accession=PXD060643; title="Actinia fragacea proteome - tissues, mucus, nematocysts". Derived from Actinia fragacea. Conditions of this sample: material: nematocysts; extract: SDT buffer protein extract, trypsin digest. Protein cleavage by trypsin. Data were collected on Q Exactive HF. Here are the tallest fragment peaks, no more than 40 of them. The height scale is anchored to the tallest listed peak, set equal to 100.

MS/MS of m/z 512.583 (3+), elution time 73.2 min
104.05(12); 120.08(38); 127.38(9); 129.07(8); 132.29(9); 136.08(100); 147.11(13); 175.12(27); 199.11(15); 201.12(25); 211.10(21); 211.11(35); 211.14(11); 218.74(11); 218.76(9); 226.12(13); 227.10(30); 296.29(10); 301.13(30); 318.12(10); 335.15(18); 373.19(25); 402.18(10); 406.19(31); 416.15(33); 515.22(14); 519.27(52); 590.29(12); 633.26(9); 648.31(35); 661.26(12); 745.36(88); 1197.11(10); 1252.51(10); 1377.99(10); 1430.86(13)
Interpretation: NWDVYLPELAC[Carbamidomethyl]R - 0.99
Molecular formula: C69H102N18O20S; Intensity explained: 64%; Bond coverage: 9 of 11; Measured neutral mass: 1534.727 Da
Explained peaks: {"136.08": "imm Y", "175.12": "y1", "199.11": "int(PE-CO)", "227.10": "int(PE)", "301.13": "b2", "318.12": "y2-NH3", "335.15": "y2", "373.19": "y6++", "406.19": "y3", "416.15": "b3", "515.22": "b4", "519.27": "y4", "648.31": "y5", "661.26": "b5-NH3", "745.36": "y6"}